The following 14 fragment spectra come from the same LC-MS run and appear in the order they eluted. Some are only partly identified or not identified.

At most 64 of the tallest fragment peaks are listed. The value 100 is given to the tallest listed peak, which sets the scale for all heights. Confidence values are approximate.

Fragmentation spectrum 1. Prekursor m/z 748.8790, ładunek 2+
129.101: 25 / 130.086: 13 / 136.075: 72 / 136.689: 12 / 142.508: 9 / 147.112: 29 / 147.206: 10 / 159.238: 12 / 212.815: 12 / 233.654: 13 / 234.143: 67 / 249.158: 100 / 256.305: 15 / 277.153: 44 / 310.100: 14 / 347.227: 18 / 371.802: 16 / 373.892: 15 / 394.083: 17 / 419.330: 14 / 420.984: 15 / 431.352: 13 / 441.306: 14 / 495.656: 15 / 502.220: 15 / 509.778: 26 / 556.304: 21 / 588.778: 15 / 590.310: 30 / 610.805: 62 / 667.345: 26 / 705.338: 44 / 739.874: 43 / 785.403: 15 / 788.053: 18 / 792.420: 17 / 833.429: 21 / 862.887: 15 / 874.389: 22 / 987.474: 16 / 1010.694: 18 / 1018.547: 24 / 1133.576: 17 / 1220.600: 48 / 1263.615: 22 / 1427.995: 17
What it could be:
1. YLSDGKKN[+0.9840]NEISK - 95%
2. YLSDGKKNN[+0.9840]EISK - 5%
Same sequence; the site is what is uncertain.
Ion assignments (first sequence): a2 (249.158); imm. Y (136.075); y2 (234.143); y11++ (610.805); y11 (1220.600); b2 (277.153); y6 (705.338); prec-H2O++ (739.874); y5 (590.310); y1 (147.112); y9++ (509.778); y12++ (667.345); y1-H2O (129.101); y9 (1018.547); b11 (1263.615); y7 (833.429); y3 (347.227); b7 (792.420); y10 (1133.576); y1-NH3 (130.086)

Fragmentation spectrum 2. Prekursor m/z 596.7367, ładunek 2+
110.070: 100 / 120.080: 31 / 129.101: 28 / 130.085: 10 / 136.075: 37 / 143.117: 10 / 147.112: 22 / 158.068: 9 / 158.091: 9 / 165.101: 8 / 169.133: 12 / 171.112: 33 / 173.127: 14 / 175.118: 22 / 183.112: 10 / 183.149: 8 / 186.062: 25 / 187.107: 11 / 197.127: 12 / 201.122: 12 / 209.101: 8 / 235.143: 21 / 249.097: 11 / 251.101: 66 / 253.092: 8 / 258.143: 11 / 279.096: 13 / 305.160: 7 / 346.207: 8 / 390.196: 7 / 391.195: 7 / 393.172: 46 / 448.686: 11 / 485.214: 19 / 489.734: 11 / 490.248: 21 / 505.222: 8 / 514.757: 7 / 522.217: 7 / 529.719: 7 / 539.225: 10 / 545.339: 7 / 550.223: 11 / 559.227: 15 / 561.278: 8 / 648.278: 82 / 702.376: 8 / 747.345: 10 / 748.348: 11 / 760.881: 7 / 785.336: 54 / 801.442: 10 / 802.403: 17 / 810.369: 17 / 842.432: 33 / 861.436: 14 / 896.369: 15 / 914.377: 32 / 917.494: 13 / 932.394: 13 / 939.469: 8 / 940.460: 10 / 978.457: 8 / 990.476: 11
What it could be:
1. DYEHYM[+31.9898]FR - 90%
Ion assignments: imm. H (110.070); y4 (648.278); a2 (251.101); y5 (785.336); y5++ (393.172); imm. Y (136.075); y6 (914.377); imm. F (120.080); y1 (175.118); y3 (485.214); y6-H2O (896.369); b2 (279.096); y6-H2O++ (448.686); y7++ (539.225); y1-NH3 (158.091); y2-NH3 (305.160)

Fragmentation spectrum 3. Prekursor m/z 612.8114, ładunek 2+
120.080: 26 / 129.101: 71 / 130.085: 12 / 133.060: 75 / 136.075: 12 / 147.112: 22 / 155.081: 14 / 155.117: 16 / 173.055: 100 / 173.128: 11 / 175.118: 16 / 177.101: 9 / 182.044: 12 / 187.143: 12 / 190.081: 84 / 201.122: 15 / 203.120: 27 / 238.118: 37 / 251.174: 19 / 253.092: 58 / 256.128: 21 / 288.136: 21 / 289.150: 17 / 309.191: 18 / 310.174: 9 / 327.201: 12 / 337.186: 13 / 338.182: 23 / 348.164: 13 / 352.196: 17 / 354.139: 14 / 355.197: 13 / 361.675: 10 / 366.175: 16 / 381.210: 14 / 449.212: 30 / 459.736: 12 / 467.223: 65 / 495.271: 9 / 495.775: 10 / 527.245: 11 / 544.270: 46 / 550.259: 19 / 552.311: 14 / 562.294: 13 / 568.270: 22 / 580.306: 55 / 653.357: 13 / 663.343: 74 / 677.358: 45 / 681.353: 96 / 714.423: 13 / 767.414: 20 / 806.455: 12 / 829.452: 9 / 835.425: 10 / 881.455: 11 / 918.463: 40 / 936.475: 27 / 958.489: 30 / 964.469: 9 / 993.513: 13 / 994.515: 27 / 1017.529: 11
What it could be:
1. LTHDLTPGTVGN - 99%
Ion assignments: y2-NH3 (173.055); b6 (681.353); y2 (190.081); y1 (133.060); b6-H2O (663.343); b4 (467.223); internal-HD (253.092); b5 (580.306); y6 (544.270); b9-H2O (918.463); internal-TPG-H2O (238.118); b4-H2O (449.212); b9 (936.475); internal-TPG (256.128); b3 (352.196); y3 (289.150); internal-HDL (366.175); internal-TV (201.122); internal-PG (155.081); internal-THD (354.139); a5 (552.311); a6 (653.357); b5-H2O (562.294); internal-PGTV (355.197); a2 (187.143); b9-H2O++ (459.736); y6-NH3 (527.245); internal-TV-CO (173.128); b10-H2O (1017.529); b8 (835.425)

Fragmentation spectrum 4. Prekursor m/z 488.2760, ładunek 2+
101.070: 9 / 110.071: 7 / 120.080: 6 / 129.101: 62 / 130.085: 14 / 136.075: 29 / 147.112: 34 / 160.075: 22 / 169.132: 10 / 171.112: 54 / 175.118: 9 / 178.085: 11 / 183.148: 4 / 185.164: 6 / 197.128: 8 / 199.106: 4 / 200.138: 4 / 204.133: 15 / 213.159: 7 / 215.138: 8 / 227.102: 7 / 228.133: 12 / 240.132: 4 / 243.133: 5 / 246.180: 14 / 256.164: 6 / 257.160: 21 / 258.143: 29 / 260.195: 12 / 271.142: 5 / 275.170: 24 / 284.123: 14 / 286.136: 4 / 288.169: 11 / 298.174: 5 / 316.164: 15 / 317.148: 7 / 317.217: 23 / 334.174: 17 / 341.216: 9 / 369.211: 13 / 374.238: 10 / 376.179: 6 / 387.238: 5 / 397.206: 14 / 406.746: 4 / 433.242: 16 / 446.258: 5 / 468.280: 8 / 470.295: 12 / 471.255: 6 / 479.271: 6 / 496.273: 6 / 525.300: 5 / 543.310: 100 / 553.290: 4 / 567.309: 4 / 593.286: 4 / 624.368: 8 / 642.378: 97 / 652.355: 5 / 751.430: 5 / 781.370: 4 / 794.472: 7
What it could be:
1. [+42.0106]-YKVPEGLK - 70%
2. YK[+42.0106]VPEGLK - 20%
Same sequence; the site is what is uncertain.
Ion assignments (first sequence): y5 (543.310); y6 (642.378); y1-H2O (129.101); internal-GL (171.112); y1 (147.112); imm. Y (136.075); y3 (317.217); b2 (334.174); b3 (433.242); b2-H2O (316.164); internal-PEG (284.123); internal-PEGL (397.206); y1-NH3 (130.085); y2 (260.195); a1 (178.085); internal-VP-CO (169.132); y6-H2O (624.368); internal-VP (197.128); internal-PE (227.102); b2-NH3 (317.148); prec-H2O++ (479.271); y4 (446.258); y5-H2O (525.300); internal-PE-CO (199.106)

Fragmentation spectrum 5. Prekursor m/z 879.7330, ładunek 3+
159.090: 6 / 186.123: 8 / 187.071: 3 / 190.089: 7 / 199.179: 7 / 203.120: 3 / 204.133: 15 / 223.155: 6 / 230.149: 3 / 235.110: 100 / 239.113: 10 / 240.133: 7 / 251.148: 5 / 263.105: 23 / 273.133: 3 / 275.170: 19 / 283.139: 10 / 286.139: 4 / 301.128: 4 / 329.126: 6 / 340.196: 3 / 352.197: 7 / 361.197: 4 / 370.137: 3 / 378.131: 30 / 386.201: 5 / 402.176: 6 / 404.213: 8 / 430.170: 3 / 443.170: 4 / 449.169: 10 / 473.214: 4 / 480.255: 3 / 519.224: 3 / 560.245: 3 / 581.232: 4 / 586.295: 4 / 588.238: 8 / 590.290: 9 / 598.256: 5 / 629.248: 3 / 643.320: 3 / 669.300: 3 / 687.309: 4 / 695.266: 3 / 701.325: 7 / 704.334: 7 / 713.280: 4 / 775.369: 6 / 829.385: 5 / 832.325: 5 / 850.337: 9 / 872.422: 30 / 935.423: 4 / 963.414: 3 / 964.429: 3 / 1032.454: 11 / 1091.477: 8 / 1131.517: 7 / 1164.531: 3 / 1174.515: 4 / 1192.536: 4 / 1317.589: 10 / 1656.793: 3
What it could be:
1. M[+31.9898]VDAYTHIQTKGEVC[+57.0215]PANWEAGK - 90%
Ion assignments: a2 (235.110); b3 (378.131); y8 (872.422); b2 (263.105); y3 (275.170); y2 (204.133); y9 (1032.454); internal-PAN (283.139); b4 (449.169); internal-TH (239.113); y12 (1317.589); b7 (850.337); y5 (590.290); y4 (404.213); y2-H2O (186.123); b9 (1091.477); internal-THI (352.197); y6 (704.334); y10 (1131.517); y7 (775.369); internal-C[+57.0215]PA (329.126); internal-YTH (402.176); internal-HI-CO (223.155); imm. W (159.090); y15-NH3++ (829.385); y4-H2O (386.201); internal-PANWE (598.256); b7-H2O (832.325); internal-HI (251.148); a8 (935.423); internal-VDA (286.139); b10-H2O (1174.515); internal-AYTH (473.214); b6 (713.280); internal-NW (301.128); b10 (1192.536); internal-C[+57.0215]PAN (443.170); y6-NH3 (687.309); internal-TK (230.149); internal-THIQ (480.255); internal-PANWEA (669.300); b8 (963.414); b6-H2O (695.266); a10 (1164.531); internal-DA (187.071); internal-NW-CO (273.133); internal-NWE (430.170)

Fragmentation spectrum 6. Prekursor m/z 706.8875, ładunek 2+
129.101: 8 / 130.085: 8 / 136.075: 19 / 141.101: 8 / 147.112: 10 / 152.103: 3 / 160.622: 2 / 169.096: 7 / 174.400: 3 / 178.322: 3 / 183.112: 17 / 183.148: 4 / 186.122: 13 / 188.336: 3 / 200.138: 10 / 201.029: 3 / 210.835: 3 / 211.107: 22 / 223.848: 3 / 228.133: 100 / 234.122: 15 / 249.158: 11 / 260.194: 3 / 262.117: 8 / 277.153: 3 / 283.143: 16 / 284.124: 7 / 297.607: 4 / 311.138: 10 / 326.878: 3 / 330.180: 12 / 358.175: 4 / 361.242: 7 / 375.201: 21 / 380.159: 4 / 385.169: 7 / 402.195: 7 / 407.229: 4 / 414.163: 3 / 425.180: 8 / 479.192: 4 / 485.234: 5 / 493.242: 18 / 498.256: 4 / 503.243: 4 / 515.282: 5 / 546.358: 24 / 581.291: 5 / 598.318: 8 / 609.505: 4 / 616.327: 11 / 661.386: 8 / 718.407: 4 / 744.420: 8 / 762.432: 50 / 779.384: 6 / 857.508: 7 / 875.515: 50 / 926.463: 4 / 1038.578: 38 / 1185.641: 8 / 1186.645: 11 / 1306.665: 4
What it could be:
1. LNFYITDK[+57.0215]TLK - 75%
2. something unlisted - 25%
Ion assignments: b2 (228.133); y6 (762.432); y7 (875.515); y8 (1038.578); y4 (546.358); b2-NH3 (211.107); b3 (375.201); imm. Y (136.075); internal-FY-CO (283.143); internal-NF-CO (234.122); internal-YI-CO (249.158); y9 13C (1186.645); internal-FY (311.138); y1 (147.112); a2 (200.138); y1-NH3 (130.085); y1-H2O (129.101); internal-NFY (425.180); y9 (1185.641); internal-NF (262.117); y6-H2O (744.420); y5 (661.386); internal-TDK[+57.0215] (402.195); y3 (361.242); y7-H2O (857.508); internal-ITDK[+57.0215] (515.282); b3-NH3 (358.175); internal-TDK[+57.0215]T (503.243); internal-YI (277.153); y2 (260.194)

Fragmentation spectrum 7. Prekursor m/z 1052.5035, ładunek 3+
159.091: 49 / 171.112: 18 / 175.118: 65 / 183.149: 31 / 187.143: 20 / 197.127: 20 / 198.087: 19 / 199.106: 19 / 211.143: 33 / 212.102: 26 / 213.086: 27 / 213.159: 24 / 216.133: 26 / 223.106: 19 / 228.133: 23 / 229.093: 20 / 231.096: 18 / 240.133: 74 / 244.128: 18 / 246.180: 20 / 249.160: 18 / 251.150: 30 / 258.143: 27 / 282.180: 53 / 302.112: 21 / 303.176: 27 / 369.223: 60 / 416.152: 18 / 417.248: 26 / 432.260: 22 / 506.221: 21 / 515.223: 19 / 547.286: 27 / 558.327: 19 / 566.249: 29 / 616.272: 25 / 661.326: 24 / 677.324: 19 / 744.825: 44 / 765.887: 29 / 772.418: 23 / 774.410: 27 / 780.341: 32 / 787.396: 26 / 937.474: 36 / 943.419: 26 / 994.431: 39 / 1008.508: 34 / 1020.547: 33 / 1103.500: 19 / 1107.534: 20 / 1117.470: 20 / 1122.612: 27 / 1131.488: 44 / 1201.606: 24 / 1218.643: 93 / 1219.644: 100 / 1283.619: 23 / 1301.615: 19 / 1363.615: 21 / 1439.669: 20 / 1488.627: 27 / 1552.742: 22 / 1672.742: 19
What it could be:
1. KETE[+14.0157]YEAEHIEDAYSKPLAYINDWVK - 30%
2. KETEYE[+14.0157]AEHIEDAYSKPLAYINDWVK - 30%
3. KETEYEAE[+14.0157]HIEDAYSKPLAYINDWVK - 20%
4. KE[+14.0157]TEYEAEHIEDAYSKPLAYINDWVK - 5%
Same sequence; the site is what is uncertain.
Ion assignments (first sequence): y10 13C (1219.644); y10 (1218.643); b2-H2O (240.133); internal-PLA (282.180); imm. W (159.091); b12++ (744.825); b9 (1131.488); b8 (994.431); y7 (937.474); y8 (1008.508); b13++ (780.341); b9++ (566.249); b2 (258.143); y4 (547.286); y6 (774.410); b12 (1488.627); y5 (661.326); y3 (432.260); internal-YIND (506.221); y2 (246.180); internal-PLAYI (558.327); a9 (1103.500); internal-NDWV (515.223); internal-NDW (416.152)

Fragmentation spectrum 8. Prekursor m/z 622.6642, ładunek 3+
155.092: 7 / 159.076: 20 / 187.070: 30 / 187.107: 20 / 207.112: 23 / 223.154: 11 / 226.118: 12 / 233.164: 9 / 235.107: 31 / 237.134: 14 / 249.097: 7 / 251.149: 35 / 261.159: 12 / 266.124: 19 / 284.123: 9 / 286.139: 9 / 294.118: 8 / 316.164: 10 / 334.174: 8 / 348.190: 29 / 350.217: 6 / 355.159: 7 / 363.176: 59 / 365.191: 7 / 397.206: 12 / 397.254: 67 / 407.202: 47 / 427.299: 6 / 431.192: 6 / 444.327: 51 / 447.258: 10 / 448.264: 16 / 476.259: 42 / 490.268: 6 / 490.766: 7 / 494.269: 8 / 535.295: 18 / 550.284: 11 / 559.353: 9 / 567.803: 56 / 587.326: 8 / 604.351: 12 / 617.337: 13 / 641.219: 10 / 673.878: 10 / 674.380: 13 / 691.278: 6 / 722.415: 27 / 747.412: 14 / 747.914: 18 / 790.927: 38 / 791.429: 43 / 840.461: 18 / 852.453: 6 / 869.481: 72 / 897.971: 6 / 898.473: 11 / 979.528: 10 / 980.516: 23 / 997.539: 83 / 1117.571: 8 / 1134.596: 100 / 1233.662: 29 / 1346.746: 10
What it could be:
1. ADVSFLVHQFYDK[+28.0313]IR - 70%
2. ADVSFLVHQFYDKIR[+28.0313] - 15%
Same sequence; the site is what is uncertain.
Ion assignments (first sequence): y8 (1134.596); y7 (997.539); y6 (869.481); y8++ (567.803); y3 (444.327); y12++ 13C (791.429); y12++ (790.927); internal-SF (235.107); b2 (187.070); y9 (1233.662); internal-SFL (348.190); y5 (722.415); internal-SF-CO (207.112); y7-NH3 (980.516); internal-VS (187.107); a2 (159.076); internal-HQ (266.124); y13++ (840.461); y11++ 13C (747.914); y11++ (747.412); internal-VH (237.134); y9++ (617.337); y10++ 13C (674.380); internal-FL (261.159); y14++ 13C (898.473); internal-VSF-H2O (316.164); y7-H2O (979.528); internal-VSFL (447.258); y10++ (673.878); y10 (1346.746); b3 (286.139); y4 (559.353); internal-FL-CO (233.164); y8-NH3 (1117.571); internal-VSF (334.174); b4-H2O (355.159); y7-H2O++ 13C (490.766); internal-VHQ (365.191); y6-NH3 (852.453); y14++ (897.971); y7-H2O++ (490.268); internal-LVH (350.217); y3-NH3 (427.299)

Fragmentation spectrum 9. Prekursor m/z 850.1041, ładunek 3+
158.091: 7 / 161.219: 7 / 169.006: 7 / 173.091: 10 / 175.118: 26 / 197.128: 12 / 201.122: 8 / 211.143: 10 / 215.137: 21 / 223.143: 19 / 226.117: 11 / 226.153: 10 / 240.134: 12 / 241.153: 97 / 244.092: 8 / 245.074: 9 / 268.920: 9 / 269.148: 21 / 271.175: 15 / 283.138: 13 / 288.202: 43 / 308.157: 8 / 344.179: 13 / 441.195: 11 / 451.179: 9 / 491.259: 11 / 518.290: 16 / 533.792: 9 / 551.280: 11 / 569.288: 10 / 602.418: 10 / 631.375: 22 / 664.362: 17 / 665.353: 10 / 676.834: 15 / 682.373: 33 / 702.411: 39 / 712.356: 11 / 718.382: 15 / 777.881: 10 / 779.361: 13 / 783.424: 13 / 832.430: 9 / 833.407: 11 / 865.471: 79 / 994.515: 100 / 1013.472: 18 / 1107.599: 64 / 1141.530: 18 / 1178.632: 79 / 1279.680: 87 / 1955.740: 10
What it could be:
1. [+26.0157]-ELGDKLTDDQKTAIEYALTELR - 90%
Ion assignments: y8 (994.515); a2 (241.153); y11 (1279.680); y7 (865.471); y10 (1178.632); y9 (1107.599); y2 (288.202); y6 (702.411); b6 (682.373); y1 (175.118); y5 (631.375); internal-LT (215.137); b2 (269.148); b10 (1141.530); b9 (1013.472); b6-H2O (664.362); y4 (518.290); y2-NH3 (271.175); b12-H2O++ (676.834); b7 (783.424); internal-LTE (344.179); internal-LT-H2O (197.128); b5-H2O (551.280); b13-H2O++ (712.356); b15-H2O++ (833.407); b4 (441.195); internal-TA (173.091); b5 (569.288); internal-DQ (244.092); b3-H2O (308.157); y1-NH3 (158.091)

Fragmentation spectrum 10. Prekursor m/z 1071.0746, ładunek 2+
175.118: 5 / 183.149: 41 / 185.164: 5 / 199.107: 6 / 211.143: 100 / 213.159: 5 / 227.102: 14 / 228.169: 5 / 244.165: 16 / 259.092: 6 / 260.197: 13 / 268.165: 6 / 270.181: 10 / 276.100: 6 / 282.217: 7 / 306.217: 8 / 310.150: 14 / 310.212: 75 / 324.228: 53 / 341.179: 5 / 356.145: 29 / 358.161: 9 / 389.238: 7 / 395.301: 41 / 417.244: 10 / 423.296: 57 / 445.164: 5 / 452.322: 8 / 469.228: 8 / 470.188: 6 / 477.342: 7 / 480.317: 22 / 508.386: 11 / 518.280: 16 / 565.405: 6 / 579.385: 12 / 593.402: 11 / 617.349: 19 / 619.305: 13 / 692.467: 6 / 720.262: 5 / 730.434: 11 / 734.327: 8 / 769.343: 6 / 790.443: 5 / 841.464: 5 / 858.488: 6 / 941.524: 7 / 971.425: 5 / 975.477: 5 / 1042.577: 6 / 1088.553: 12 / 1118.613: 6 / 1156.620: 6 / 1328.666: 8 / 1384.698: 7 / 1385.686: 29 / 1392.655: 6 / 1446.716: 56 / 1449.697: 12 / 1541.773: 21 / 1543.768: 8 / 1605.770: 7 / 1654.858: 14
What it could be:
1. LPLVLGVGGN[+0.9840]NTM[+15.9949]QIVEELK - 50%
2. LPLVLGVGGNN[+0.9840]TM[+15.9949]QIVEELK - 45%
Same sequence; the site is what is uncertain.
Ion assignments (first sequence): b2 (211.143); internal-PLV (310.212); b4 (423.296); b3 (324.228); a4 (395.301); a2 (183.149); y13-CH4SO (1385.686); internal-PLVLG (480.317); y15-CH4SO (1541.773); y5 (617.349); y4 (518.280); y16-CH4SO (1654.858); y2 (260.197); y13 (1449.697); internal-PLVLGV (579.385); y9-H2O (1088.553); b6 (593.402); y6 (730.434); internal-VLG (270.181); internal-VEE (358.161); b3-H2O (306.217); y12-CH4SO (1328.666); y15 (1605.770); y3 (389.238); y8-CH4SO (941.524); b12-H2O (1118.613); y12 (1392.655); internal-EE (259.092); y7 (858.488); a6 (565.405); y9-CH4SO (1042.577); internal-M[+15.9949]Q (276.100); b7 (692.467); y10-CH4SO (1156.620); internal-LV (213.159); internal-LV-CO (185.164); y7-NH3 (841.464)

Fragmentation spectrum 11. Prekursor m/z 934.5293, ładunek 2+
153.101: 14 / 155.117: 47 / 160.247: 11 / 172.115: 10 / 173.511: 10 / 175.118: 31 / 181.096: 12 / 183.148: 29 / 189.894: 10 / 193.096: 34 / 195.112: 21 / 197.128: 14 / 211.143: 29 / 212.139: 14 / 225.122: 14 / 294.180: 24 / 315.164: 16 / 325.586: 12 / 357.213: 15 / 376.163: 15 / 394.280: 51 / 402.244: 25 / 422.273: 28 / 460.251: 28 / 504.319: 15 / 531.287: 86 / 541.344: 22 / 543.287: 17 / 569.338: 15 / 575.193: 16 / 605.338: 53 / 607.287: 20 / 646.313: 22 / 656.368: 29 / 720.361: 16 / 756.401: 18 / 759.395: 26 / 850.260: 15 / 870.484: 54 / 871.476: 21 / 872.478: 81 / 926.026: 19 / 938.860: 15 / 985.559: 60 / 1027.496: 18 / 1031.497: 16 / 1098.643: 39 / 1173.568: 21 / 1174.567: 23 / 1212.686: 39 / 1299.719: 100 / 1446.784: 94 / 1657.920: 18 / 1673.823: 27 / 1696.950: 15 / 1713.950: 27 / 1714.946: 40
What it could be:
1. [+26.0157]-KGPIFSNLILIDEINR - 90%
Ion assignments: y11 (1299.719); y12 (1446.784); y4 (531.287); y7 (872.478); y8 (985.559); a4 (394.280); b1 (155.117); y15 13C (1714.946); y10 (1212.686); y9 (1098.643); y1 (175.118); b6 (656.368); internal-PI-CO (183.148); internal-PI (211.143); b4 (422.273); y15 (1713.950); y6 (759.395); y3 (402.244); y5 (646.313); a5 (541.344); b2-NH3 (195.112); internal-SNL (315.164); b5 (569.338); b2 (212.139)

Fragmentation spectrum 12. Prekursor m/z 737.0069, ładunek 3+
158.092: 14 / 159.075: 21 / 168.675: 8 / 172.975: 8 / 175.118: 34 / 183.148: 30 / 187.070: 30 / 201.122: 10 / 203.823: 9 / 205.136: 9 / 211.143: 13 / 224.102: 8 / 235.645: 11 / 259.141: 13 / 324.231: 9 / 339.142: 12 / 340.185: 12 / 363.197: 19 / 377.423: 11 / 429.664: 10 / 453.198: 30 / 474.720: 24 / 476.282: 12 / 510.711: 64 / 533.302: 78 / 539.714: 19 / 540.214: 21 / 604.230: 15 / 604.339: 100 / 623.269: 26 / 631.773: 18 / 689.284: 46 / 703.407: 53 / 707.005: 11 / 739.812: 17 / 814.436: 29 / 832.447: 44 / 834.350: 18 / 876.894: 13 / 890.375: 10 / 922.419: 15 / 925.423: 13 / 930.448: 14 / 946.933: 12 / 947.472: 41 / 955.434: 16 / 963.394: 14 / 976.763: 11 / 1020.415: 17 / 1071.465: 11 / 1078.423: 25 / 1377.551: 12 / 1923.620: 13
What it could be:
1. GELPLEVEDLEDEVAGLSTR, carrying a calcium ion in place of two protons (+37.947 Da) at an undetermined site - 90%
Ion assignments: y6 (604.339); y5 (533.302); y7 (703.407); y8 (832.447); y9 (947.472); y1 (175.118); b2 (187.070); internal-LP-CO (183.148); y8-H2O (814.436); a2 (159.075); y3 (363.197); b9 (1020.415); y17++ (955.434); y1-NH3 (158.092); y9-NH3 (930.448); internal-LP (211.143); y2-NH3 (259.141); y4 (476.282); internal-ELP (340.185); internal-LS (201.122)

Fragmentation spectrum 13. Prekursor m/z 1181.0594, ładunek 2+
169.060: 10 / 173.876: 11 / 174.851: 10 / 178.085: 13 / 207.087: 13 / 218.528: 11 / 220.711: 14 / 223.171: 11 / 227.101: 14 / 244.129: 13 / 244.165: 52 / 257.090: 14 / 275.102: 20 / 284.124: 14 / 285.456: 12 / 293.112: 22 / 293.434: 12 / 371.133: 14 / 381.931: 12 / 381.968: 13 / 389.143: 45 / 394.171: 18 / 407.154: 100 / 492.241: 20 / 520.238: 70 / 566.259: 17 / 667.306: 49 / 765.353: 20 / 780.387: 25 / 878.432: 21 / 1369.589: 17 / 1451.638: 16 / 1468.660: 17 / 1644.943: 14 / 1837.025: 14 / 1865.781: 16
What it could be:
1. [+42.0106]-YSNIFIIVDTETNEYC[+57.0215]LPK - 40%
2. something unlisted - 60%
Ion assignments: b3 (407.154); b4 (520.238); y2 (244.165); b5 (667.306); b3-H2O (389.143); b6 (780.387); b2 (293.112); a4 (492.241); b2-H2O (275.102); y12 (1468.660); y11 (1369.589); y12-NH3 (1451.638); a1 (178.085)

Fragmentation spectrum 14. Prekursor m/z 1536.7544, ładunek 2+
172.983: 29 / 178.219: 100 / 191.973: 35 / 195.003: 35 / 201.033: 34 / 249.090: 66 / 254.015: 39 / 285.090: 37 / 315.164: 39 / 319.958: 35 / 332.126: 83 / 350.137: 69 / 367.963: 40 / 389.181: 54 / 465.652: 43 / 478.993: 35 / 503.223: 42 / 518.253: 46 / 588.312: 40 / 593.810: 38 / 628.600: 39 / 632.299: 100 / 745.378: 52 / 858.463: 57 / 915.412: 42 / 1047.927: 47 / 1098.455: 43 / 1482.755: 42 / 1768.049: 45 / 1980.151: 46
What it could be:
1. TM[+15.9949]TFPYQNLYTVIFYTNVLINDAQGK via the M+2 peak - 75%
2. TM[+15.9949]TFPYQN[+0.9840]LYTVIFYTNVLINDAQGK via the M+1 peak - 10%
3. something unlisted - 15%
A deamidated peptide is hard to tell from a heavier isotope of the unmodified one.
Ion assignments (first sequence): y6 (632.299); b3-H2O (332.126); b3 (350.137); b2 (249.090); y8 (858.463); internal-PYQ (389.181); y7 (745.378); y5 (518.253); y13 (1482.755); internal-PYQN (503.223); y3-NH3 (315.164)

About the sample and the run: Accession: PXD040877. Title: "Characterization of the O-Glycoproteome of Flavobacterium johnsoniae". This one is from Flavobacterium johnsoniae UW101. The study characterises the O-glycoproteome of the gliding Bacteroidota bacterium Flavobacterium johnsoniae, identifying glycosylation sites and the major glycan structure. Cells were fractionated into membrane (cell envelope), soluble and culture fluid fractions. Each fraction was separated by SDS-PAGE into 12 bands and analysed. Cells fractionated into membrane, soluble and culture fluid; SDS-PAGE, 12 gel bands excised, in-gel trypsin digestion; label-free LC-MS/MS on Orbitrap Fusion Lumos. Sample conditions: strain: UW101; material: soluble fraction; extract: SDS-PAGE gel bands, trypsin digest. Proteolysis: trypsin. The instrument used was Orbitrap Fusion Lumos.